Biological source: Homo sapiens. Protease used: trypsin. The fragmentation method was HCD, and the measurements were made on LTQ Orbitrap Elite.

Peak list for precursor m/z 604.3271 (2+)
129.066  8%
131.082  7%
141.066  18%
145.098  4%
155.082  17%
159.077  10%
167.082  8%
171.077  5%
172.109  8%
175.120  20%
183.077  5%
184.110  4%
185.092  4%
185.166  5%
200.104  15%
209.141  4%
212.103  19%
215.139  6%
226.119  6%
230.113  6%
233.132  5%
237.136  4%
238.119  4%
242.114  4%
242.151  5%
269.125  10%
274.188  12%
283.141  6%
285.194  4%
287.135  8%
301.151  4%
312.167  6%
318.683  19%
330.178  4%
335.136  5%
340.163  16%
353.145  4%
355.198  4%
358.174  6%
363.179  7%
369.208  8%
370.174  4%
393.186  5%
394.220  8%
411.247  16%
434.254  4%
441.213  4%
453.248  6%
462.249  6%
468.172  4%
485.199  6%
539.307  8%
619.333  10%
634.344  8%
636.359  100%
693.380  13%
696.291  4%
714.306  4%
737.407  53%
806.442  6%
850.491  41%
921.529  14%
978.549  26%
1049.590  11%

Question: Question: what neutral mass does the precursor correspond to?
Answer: 1206.640 Da, the result of (m/z minus 1.00728) times 2.

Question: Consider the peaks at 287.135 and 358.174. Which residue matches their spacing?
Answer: Gap: 71.039 | Match: alanine (A) | Residue mass: 71.037

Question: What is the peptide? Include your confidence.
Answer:
1. GTAGALTPQHVR [strong, 90%]

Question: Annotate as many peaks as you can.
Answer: 129.066 internal-AG; 131.082 a2; 141.066 b2-18; 159.077 b2; 175.120 y1; 200.104 internal-AGA; 209.141 internal-HV-28; 212.103 b3-18; 215.139 internal-LT; 226.119 internal-PQ; 230.113 b3; 237.136 internal-HV; 242.151 internal-GAL; 269.125 b4-18; 274.188 y2; 287.135 b4; 301.151 internal-TAGA; 330.178 a5; 340.163 b5-18; 358.174 b5; 363.179 internal-PQH; 369.208 y6^2; 394.220 y3-17; 411.247 y3; 453.248 b6-18; 462.249 internal-PQHV; 539.307 y4; 619.333 y5-17; 636.359 y5; 737.407 y6; 850.491 y7; 921.529 y8; 978.549 y9; 1049.590 y10

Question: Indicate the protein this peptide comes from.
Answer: Transcriptional coactivator YAP1 (YAP1, P46937), residues 113 to 124.